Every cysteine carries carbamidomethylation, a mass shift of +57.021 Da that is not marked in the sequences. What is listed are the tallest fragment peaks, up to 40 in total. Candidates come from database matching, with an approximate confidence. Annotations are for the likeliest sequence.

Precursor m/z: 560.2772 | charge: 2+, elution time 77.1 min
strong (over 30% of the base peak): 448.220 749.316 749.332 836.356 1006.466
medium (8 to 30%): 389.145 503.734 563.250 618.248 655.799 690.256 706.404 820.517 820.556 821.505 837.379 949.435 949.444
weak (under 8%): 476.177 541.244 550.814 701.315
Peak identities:
mz,ion
448.220,y3
563.250,y4
749.332,y5
836.356,y6
949.444,y7
1006.466,y8
503.734,y8(2+)
389.145,internal-SWD
Candidates, best first:
1) LGLSWDWDK - firm
PTMs: none
Formula: C53H74N12O15
Calculated monoisotopic mass: 1118.5397 Da
Precursor error: +0.2 ppm
Intensity explained: 68%
Bond coverage: 6 of 8
Order taken from the database: W7-K9

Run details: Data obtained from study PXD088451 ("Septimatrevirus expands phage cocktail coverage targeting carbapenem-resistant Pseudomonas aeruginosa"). The proteins underwent trypsin digestion. The mass spectrometer was timsTOF HT.